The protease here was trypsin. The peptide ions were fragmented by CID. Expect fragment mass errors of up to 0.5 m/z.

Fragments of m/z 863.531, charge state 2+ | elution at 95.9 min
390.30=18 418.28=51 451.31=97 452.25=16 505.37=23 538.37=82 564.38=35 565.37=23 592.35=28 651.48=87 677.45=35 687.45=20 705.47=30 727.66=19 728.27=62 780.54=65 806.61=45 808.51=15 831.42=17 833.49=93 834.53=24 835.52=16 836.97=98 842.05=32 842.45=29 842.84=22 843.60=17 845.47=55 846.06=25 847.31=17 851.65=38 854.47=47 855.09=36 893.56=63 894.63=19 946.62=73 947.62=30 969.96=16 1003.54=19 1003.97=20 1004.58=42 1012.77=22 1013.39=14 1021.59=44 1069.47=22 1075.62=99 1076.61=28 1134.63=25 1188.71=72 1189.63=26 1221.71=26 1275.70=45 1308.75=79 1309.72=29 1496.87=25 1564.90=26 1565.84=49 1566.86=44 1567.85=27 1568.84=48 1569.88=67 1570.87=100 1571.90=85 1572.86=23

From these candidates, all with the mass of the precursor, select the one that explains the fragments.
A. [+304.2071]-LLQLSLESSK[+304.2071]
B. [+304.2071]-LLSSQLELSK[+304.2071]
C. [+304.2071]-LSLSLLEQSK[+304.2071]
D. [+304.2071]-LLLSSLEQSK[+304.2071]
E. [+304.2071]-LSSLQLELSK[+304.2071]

The answer is E, [+304.2071]-LSSLQLELSK[+304.2071].

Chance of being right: 0.99
Annotated peaks: [(451.31, "y1"), (538.37, "y2"), (651.48, "y3"), (780.54, "y4"), (893.56, "y5"), (1021.59, "y6"), (1134.63, "y7"), (1221.71, "y8"), (1308.75, "y9"), (418.28, "b1"), (505.37, "b2"), (592.35, "b3"), (705.47, "b4"), (833.49, "b5"), (946.62, "b6"), (1075.62, "b7"), (1188.71, "b8"), (1275.70, "b9"), (1003.54, "y6-18"), (687.45, "b4-18"), (390.30, "a1"), (564.38, "a3"), (677.45, "a4"), (854.47, "precursor-18^2"), (452.25, "y1 iso1"), (834.53, "b5 iso1"), (894.63, "y5 iso1"), (947.62, "b6 iso1"), (1076.61, "b7 iso1"), (1189.63, "b8 iso1"), (1309.72, "y9 iso1")]